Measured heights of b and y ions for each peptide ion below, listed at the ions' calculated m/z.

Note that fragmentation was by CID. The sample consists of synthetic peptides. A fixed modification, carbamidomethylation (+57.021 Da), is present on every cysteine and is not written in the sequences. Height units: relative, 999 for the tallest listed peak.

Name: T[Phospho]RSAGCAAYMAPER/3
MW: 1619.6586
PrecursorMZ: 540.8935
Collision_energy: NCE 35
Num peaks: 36
169.565 10 b2^2+
175.119 40 y1
201.111 30 y3^2+
236.629 10 y4^2+
248.599 40 b4^2+
277.110 30 b5^2+
302.150 80 y5^2+
304.162 10 y2
338.122 10 b2
357.125 40 b6^2+
383.681 380 y6^2+
392.644 130 b7^2+
401.214 699 y3
419.200 140 y7^2+
425.154 20 b3
428.163 490 b8^2+
454.718 60 y8^2+
472.251 859 y4
496.192 140 b4
509.694 999 b9^2+
534.734 80 y9^2+
553.213 30 b5
575.214 529 b10^2+
603.292 789 y5
610.733 739 b11^2+
642.279 10 y12^2+
659.259 30 b12^2+
713.244 40 b6
720.330 10 y13^2+
723.781 30 b13^2+
766.355 529 y6
784.281 100 b7
837.392 80 y7
855.318 290 b8
908.429 10 y8
1018.381 100 b9

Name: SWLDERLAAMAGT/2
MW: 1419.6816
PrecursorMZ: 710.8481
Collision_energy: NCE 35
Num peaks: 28
248.124 27 y3
274.119 67 b2
379.165 108 y4
387.203 40 b3
450.202 122 y5
450.732 40 b7^2+
502.230 40 b4
517.750 81 y10^2+
521.239 95 y6
521.769 40 b9^2+
574.292 54 y11^2+
587.290 351 b10^2+
622.808 419 b11^2+
631.272 54 b5
634.323 67 y7
651.319 999 b12^2+
667.332 175 y12^2+
787.373 54 b6
790.424 40 y8
900.457 95 b7
919.467 54 y9
971.495 540 b8
1034.494 283 y10
1042.532 432 b9
1147.578 95 y11
1173.572 513 b10
1244.609 108 b11
1301.631 27 b12

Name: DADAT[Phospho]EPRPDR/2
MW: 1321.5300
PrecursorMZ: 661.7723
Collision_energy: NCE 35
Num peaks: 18
302.098 50 b3
320.680 180 y5^2+
373.135 20 b4
385.201 110 y6^2+
387.199 120 y3
475.708 20 y7^2+
511.227 80 y8^2+
543.300 20 y4
554.149 150 b5
568.740 140 y9^2+
604.259 999 y10^2+
640.353 519 y5
683.192 40 b6
769.395 140 y6
936.346 80 b8
950.409 30 y7
1033.399 10 b9
1148.426 80 b10

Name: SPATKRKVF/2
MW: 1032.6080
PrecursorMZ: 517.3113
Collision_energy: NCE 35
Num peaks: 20
185.092 40 b2
256.129 30 b3
265.155 30 y2
321.190 20 b6^2+
339.227 30 y5^2+
357.177 120 b4
385.238 160 b7^2+
389.750 50 y6^2+
393.250 30 y3
425.269 999 y7^2+
434.772 869 b8^2+
473.795 340 y8^2+
485.272 90 b5
549.351 120 y4
641.373 30 b6
677.446 140 y5
769.468 80 b7
778.493 380 y6
849.531 110 y7
868.536 30 b8

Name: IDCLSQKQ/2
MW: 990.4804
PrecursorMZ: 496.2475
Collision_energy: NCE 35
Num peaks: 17
147.076 154 y1
229.118 307 b2
275.171 461 y2
302.177 51 y5^2+
382.192 871 y6^2+
389.149 666 b3
403.230 359 y3
423.213 487 b7^2+
439.705 128 y7^2+
490.262 922 y4
502.233 51 b4
589.265 128 b5
603.346 615 y5
717.324 487 b6
763.377 999 y6
845.419 743 b7
878.404 256 y7